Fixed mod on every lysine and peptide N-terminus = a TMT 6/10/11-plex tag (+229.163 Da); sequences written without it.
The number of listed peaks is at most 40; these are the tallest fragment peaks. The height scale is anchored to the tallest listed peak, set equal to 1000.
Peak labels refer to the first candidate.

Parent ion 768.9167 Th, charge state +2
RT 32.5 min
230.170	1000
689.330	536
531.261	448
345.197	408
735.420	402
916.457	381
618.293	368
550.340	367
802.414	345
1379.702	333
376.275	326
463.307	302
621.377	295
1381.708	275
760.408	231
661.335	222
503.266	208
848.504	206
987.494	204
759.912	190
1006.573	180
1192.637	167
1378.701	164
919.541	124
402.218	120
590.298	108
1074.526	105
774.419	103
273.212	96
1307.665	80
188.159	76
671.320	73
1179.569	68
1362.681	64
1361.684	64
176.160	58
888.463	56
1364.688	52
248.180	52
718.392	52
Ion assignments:
y1	376.28
y2	463.31
y3	550.34
y4	621.38
y5	735.42
y6	848.50
y7	919.54
y8	1006.57
y10	1192.64
b1	345.20
b2	402.22
b3	531.26
b4	618.29
b5	689.33
b6	802.41
b7	916.46
b8	987.49
b9	1074.53
y5-NH3	718.39
b5-H2O	671.32
a3	503.27
a4	590.30
a5	661.34
a6	774.42
a7	888.46
precursor-H2O(2+)	759.91
precursor-NH3(2+)	760.41
tag ion	230.17
Best hit: DGESALNASSK [0.99]
Formula: C58[13C]8H111N15[15N]2O24 | Theoretical neutral mass: 1535.8197 Da | Bonds covered: 10 of 10 | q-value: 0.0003 | Protein: phosphoinositide 5-phosphatase (Synj, Q5U0V7) | Organism: Drosophila melanogaster | Order not fixed by the main ion series: none

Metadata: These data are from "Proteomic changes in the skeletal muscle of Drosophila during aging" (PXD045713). The material is from Drosophila melanogaster. Recorded for this sample: run type: fraction series; strain: w1118; material: thorax (skeletal muscle), male; mixed conditions: age 1 week and 8 weeks; fraction: 4. Digest: trypsin. Spectra were acquired by HCD fragmentation; the instrument was Orbitrap Fusion.